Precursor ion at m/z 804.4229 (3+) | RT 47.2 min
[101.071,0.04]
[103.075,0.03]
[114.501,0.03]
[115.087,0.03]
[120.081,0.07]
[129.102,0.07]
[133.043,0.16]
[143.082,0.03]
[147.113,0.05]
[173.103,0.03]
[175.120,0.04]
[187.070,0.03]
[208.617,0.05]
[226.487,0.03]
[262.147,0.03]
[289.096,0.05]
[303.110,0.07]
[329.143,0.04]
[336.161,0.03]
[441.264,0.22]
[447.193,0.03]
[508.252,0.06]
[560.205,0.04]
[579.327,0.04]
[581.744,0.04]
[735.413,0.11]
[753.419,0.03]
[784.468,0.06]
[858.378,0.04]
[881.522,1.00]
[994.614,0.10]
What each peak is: 101.071: immonium Q, 115.087: a2, 120.081: immonium F, 129.102: y1-H2O, 133.043: immonium C(cam), 143.082: b2, 147.113: y1, 289.096: C[Carbamidomethyl]Q internal, 303.110: b3, 329.143: QEA internal, 441.264: y8++, 508.252: PPNAQ internal, 784.468: y7, 858.378: b8, 881.522: y8, 994.614: y9
Top candidate: AAC[Carbamidomethyl]QEAQVFGNQLIPPNAQVKK [0.90]
Modified residues: carbamidomethylation on C3
Chemical formula: C105H171N31O32S
Explained intensity: 78%
Cleavages seen: 7 of 21
Protein: Acylglycerol kinase, mitochondrial (AGK, Q53H12)
Residues: 41-62
Protein's organism: Homo sapiens
Measured neutral mass: 2410.247 Da

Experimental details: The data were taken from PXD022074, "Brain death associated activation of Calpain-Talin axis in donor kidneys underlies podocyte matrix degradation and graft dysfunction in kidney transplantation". The sample was obtained from Homo sapiens. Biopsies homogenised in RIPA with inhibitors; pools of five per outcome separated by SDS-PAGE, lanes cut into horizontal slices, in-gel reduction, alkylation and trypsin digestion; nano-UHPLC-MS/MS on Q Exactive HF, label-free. Experimental condition: run type: fraction series; material: kidney cortex biopsy, pooled; fraction: gel slice 14. Peptides were produced with trypsin as the protease. The instrument used was Q Exactive HF.